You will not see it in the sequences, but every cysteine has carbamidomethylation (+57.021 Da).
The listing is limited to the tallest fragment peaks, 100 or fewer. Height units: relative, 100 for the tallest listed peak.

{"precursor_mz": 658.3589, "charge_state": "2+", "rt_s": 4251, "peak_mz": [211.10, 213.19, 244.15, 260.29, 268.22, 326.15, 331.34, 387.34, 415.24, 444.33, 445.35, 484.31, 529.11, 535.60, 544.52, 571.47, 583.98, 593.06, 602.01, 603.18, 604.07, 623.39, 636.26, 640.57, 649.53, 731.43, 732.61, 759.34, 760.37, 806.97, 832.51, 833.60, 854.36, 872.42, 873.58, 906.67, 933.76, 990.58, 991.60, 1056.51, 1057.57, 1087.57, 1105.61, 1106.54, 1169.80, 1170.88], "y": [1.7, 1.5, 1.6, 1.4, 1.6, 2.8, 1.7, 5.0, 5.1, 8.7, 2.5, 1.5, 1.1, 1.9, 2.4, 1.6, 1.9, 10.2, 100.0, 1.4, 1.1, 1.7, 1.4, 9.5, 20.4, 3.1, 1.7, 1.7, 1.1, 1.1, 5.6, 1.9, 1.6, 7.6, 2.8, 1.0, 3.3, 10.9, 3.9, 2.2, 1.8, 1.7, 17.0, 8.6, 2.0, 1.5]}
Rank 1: LPN(+0.98)GTTATDLALK, 99%
Calculated monoisotopic mass: 1314.7031 Da
Bonds covered: 7 of 12
Neutral mass: 1314.703 Da
Residues the ladder does not order: G4-T5, A7-D9, L10-A11, L12-K13
Peaks accounted for: 326.15 (b3), 444.33 (y4), 445.35 (y4 13C), 544.52 (y11-H2O²⁺), 593.06 (y12-H2O²⁺), 602.01 (y12²⁺), 649.53 (p-H2O²⁺), 731.43 (y7), 732.61 (y7 13C), 832.51 (y8), 833.60 (y8 13C), 872.42 (b9), 873.58 (b9 13C), 990.58 (y10), 991.60 (y10 13C), 1056.51 (b11), 1057.57 (b11 13C), 1105.61 (y11), 1106.54 (y11 13C)

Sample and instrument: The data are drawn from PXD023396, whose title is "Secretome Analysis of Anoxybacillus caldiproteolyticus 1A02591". The sample under study is from Thermaerobacillus caldiproteolyticus. Culture supernatant after 12 h at 55°C in casein medium; proteins precipitated with TCA/acetone, denatured in guanidine-HCl, reduced, alkylated, trypsin digested, ZipTip C18 desalted; LC-MS/MS on LTQ Orbitrap Elite. Experimental condition: strain: 1A02591; material: culture supernatant (secretome); medium: casein medium (0.3% casein, 0.2% yeast extract, artificial seawater, pH 7.5); time: 12 h growth at 55°C; extract: TCA/acetone precipitated proteins, trypsin digest; genome: JAEILW000000000. The enzyme used for digestion was trypsin. Tandem mass spectra were obtained on LTQ Orbitrap Elite by means of CID fragmentation. Fragment tolerance: 0.5 m/z.